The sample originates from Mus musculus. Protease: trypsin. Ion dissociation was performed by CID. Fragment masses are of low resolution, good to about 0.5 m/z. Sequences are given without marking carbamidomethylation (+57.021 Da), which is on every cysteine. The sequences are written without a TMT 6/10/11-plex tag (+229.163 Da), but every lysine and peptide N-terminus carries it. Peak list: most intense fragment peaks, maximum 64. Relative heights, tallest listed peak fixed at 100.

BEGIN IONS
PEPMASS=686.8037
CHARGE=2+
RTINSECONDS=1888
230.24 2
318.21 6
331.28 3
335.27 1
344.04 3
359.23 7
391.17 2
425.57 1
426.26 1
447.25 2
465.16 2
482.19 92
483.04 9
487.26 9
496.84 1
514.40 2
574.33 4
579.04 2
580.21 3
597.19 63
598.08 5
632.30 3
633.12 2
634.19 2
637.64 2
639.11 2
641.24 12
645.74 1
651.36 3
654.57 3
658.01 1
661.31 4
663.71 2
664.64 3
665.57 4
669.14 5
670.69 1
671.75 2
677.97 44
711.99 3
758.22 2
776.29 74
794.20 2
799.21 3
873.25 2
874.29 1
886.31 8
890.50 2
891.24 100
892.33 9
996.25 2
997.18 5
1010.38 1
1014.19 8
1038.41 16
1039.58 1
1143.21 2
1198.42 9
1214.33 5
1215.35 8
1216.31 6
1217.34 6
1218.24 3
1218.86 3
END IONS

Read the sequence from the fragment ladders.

The precursor appears at m/z 686.8037 with charge 2+; its neutral mass is 1371.593 Da.

y ions, from the C-terminus, starting at water plus a proton (19.018):
y(n) 482.19: +463.17 = a gap (residues unknown)
y(n) 597.19: +115.00 = D
y(n) 799.21: +202.02 = possibly A + M, or D + S, or T + T
y(n) 886.31: +87.10 = S
y(n) 1014.19: +127.88 = Q
Spacing between the final y ion and MH+: 358.41 = E with the terminal +229.16

From a start of one proton (1.007), the b ions read from the N-terminal end:
b1 359.23: +358.22 = E with the terminal +229.16
b2 487.26: +128.03 = Q
b3 574.33: +87.07 = S
b4 661.31: +86.98 = S
b5 776.29: +114.98 = D
b6 891.24: +114.95 = D
b7 1038.41: +147.17 = F
b8 1198.42: +160.01 = C(+57.02)
The gap from the last b ion to the whole peptide (MH+, less water) is 156.17, which corresponds to R

For the matched peptide, EQSSDDFCR, the calculated mass is 1371.593 Da.

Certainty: very high
Ion assignments: 331.28 a1+ | 359.23 b1+ | 465.16 y3-NH3+ | 482.19 y3+ | 483.04 y3+ isotope | 487.26 b2+ | 574.33 b3+ | 580.21 y4-NH3+ | 597.19 y4+ | 598.08 y4+ isotope | 661.31 b4+ | 677.97 precursor-H2O++ | 776.29 b5+ | 799.21 y6+ | 873.25 b6-H2O+ | 886.31 y7+ | 891.24 b6+ | 892.33 b6+ isotope | 1014.19 y8+ | 1038.41 b7+ | 1039.58 b7+ isotope | 1198.42 b8+